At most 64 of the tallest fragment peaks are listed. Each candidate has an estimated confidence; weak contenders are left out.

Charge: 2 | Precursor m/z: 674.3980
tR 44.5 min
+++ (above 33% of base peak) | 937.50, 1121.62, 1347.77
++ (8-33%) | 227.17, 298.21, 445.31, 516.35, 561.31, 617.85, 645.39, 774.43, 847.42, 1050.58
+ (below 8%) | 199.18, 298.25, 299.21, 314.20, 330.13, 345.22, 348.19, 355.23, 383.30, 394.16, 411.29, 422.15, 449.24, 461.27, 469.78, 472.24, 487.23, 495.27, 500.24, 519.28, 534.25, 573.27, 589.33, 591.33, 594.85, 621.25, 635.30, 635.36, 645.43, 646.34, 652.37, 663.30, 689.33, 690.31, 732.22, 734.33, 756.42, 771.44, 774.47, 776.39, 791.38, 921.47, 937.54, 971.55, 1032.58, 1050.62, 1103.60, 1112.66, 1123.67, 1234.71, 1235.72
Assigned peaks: 445.31: y4, 516.35: y5 +A, 645.39: y6 +E, 774.43: y7 +E, 937.50: y8 +Y, 1050.58: y9 +L, 1121.62: y10 +A, 561.31: y10²⁺, 1234.71: y11 +I, 617.85: y11²⁺, 227.17: b2 +II, 298.21: b3 +A, 411.29: b4 +L, 314.20: y6-H2O²⁺, 756.42: y7-H2O, 1032.58: y9-H2O, 1103.60: y10-H2O, 199.18: a2, 383.30: a4, 299.21: internal-GIK, 330.13: internal-EEA, 348.19: internal-ALY, 422.15: internal-YEE, 461.27: internal-IALY
Matches:
#1 IIALYEEAGIKK - 0.50
#2 LIALYEEAGIKK - 0.50

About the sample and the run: The enzyme used for digestion was trypsin. Run on timsTOF Pro.